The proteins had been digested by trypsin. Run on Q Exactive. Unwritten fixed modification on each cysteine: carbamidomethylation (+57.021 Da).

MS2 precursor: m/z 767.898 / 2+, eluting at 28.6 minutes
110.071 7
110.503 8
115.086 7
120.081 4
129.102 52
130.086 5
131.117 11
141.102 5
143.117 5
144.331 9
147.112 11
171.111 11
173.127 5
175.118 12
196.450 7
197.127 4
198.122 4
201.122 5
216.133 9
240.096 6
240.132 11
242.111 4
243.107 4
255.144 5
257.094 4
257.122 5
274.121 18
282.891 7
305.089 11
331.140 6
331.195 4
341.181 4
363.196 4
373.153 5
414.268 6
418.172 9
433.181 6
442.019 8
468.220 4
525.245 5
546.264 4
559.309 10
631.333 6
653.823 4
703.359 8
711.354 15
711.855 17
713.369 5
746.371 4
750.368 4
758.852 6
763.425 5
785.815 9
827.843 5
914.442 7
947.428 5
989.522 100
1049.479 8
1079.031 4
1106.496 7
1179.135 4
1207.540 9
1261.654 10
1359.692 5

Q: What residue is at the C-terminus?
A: Arginine [R].

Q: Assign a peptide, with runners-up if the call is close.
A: {"LCGSKPESTVITSR": 0.99}

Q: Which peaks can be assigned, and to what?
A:
- 175.118: y1
- 274.121: b2
- 305.089: int CGS
- 331.140: b3
- 363.196: y3
- 418.172: b4
- 433.181: int CGSK
- 546.264: b5
- 559.309: y10^2
- 631.333: y12^2
- 711.354: y13^2
- 711.855: y13^2+i
- 763.425: y7
- 989.522: y9
- 1261.654: y12

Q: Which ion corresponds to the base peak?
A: Peak m/z 989.522 -> y9: the last 9 residues (PESTVITSR), charge 1+.